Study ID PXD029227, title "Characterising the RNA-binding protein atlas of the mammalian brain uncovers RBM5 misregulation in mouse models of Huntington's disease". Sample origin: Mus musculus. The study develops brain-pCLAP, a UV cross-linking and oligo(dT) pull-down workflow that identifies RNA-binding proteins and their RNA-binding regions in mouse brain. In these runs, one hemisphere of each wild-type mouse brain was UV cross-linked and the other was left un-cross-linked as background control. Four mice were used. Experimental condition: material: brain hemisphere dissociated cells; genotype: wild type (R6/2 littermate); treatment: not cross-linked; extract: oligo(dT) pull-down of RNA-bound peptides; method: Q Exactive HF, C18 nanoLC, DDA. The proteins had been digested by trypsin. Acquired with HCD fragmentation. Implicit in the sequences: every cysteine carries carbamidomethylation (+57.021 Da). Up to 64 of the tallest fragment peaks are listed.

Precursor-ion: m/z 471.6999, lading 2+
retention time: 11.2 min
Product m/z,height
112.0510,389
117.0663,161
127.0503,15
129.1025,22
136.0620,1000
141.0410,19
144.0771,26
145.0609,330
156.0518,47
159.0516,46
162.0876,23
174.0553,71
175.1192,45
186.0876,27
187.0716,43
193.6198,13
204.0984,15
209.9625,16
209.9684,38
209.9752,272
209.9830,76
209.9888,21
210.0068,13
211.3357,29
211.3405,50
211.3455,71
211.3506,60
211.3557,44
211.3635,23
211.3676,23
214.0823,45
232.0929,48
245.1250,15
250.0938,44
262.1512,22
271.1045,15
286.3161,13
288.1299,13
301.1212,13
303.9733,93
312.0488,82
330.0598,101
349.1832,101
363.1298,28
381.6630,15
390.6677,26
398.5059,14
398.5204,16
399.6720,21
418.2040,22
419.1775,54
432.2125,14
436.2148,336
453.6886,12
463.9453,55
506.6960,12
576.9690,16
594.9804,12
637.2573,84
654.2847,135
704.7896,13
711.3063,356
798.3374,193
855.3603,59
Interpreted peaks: y1 at 175.1192, y2 at 262.1512, y3 at 349.1832, y4 at 436.2148, y5 at 654.2847, y6 at 711.3063, y7 at 798.3374, y7^2+ at 399.6720, y8 at 855.3603, b2 at 145.0609, b3 at 232.0929, y2-17 at 245.1250, y4-18 at 418.2040, y5-17 at 637.2573, y7-18^2+ at 390.6677, y8-18^2+ at 419.1775, b2-18 at 127.0503, b3-18 at 214.0823, b4-18 at 271.1045, a2 at 117.0663, a3 at 204.0984, SGW[+31.9898] internal at 363.1298
ID: SGSGW[+31.9898]SSSR
Est. probability: 0.90
Modified residues: dioxidation on W5; Monoisotopic mass: 941.3839 Da; Mass error: +1.4 ppm; Matched intensity: 41%; From protein: Hornerin (HRNR, Q86YZ3); Stretches of unproven order: none